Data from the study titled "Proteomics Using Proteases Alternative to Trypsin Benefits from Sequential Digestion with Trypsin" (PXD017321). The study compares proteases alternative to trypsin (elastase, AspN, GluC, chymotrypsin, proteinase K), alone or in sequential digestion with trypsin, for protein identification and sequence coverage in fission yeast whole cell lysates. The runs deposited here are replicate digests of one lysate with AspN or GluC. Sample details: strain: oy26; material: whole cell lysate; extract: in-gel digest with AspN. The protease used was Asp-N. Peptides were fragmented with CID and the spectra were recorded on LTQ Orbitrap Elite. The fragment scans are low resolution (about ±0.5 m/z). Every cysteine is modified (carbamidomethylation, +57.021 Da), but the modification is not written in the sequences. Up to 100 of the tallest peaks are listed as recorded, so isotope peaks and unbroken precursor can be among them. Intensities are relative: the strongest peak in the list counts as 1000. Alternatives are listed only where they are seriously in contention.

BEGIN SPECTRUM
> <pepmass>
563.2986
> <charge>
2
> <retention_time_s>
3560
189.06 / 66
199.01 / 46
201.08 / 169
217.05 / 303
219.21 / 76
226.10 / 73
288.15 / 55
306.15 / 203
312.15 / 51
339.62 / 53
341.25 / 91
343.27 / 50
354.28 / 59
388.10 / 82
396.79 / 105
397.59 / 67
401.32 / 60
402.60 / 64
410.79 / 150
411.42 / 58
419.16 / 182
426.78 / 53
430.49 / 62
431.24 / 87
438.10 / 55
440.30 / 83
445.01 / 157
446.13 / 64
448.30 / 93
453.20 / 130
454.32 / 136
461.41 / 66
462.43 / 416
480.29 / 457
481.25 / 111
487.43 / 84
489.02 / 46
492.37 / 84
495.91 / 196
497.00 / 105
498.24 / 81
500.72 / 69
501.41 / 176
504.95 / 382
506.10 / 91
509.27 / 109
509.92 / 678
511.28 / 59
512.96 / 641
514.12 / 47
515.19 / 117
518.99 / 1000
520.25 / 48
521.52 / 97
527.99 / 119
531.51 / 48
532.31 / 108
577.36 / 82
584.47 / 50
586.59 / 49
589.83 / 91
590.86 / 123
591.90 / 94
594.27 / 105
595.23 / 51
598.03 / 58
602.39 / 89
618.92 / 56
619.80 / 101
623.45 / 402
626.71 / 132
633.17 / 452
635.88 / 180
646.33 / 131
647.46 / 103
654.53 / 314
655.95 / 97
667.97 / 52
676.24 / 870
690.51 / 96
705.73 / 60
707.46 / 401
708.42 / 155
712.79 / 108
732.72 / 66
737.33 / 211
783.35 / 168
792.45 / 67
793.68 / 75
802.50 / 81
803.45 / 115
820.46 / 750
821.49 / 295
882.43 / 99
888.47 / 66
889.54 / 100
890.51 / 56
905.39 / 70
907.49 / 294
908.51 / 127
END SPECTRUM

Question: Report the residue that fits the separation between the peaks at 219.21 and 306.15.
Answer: Measured gap 86.94 versus residue mass 87.03: a match to serine (S).

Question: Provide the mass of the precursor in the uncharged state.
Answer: 1124.583 Da, calculated as (m/z − 1.00728) × 2.

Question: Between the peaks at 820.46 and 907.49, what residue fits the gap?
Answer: The interval measures 87.03 and matches serine (S), residue mass 87.03.

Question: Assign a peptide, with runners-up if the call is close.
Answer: DKVHNILSEA
How sure: secure, 99%
Other contenders: none in contention

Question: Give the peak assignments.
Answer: 201.08 [y2-H2O], 219.21 [y2], 226.10 [b2-H2O], 288.15 [y3-H2O], 306.15 [y3], 343.27 [b3], 419.16 [y4], 480.29 [b4], 481.25 [b4 13C], 518.99 [b9^2], 532.31 [y5], 594.27 [b5], 595.23 [b5 13C], 646.33 [y6], 707.46 [b6], 708.42 [b6 13C], 783.35 [y7], 792.45 [a7], 802.50 [b7-H2O], 803.45 [b7-NH3], 820.46 [b7], 821.49 [b7 13C], 882.43 [y8], 889.54 [b8-H2O], 907.49 [b8], 908.51 [b8 13C]

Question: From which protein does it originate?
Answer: Threonine--tRNA ligase, cytoplasmic (ths1, P87144), residues 614 to 623.